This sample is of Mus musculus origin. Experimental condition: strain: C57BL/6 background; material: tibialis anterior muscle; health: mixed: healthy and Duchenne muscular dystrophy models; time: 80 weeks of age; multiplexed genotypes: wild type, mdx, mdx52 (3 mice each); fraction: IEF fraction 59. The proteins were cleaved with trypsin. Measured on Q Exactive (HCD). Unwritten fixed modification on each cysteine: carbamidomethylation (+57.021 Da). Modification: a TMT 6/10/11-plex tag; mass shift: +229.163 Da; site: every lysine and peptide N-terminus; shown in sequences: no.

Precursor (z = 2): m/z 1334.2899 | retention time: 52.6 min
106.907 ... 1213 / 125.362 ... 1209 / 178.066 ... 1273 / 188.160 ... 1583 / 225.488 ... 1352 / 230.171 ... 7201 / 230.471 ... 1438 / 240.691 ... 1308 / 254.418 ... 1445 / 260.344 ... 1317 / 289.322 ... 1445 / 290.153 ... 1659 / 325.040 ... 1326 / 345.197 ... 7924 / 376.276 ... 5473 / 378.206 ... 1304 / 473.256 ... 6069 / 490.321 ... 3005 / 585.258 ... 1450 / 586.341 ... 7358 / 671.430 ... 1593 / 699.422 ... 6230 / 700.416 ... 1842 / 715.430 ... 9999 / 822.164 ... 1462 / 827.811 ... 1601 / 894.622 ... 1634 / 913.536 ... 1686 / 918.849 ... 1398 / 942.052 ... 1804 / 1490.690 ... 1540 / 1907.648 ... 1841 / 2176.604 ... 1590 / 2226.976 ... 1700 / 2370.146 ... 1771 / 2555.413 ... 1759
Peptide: DQLIVNLLKEEQAPQNK (prob. 90%)
Mods: only the fixed ones; Formula: C110[13C]12H206N27[15N]3O35; Calculated monoisotopic mass: 2666.5576 Da; Precursor error: +2.9 ppm; Share of listed intensity explained: 57%; Backbone bonds with an ion: 7 of 16; Protein's organism: Mus musculus; Precursor neutral mass: 2666.565 Da; Order not fixed by the main ion series: V5-A13, P14-Q15
Labelled peaks:
- whole tag, 230.171
- b1, 345.197
- y1, 376.276
- b2, 473.256
- y2, 490.321
- b3, 586.341
- a4, 671.430
- b4, 699.422
- y4, 715.430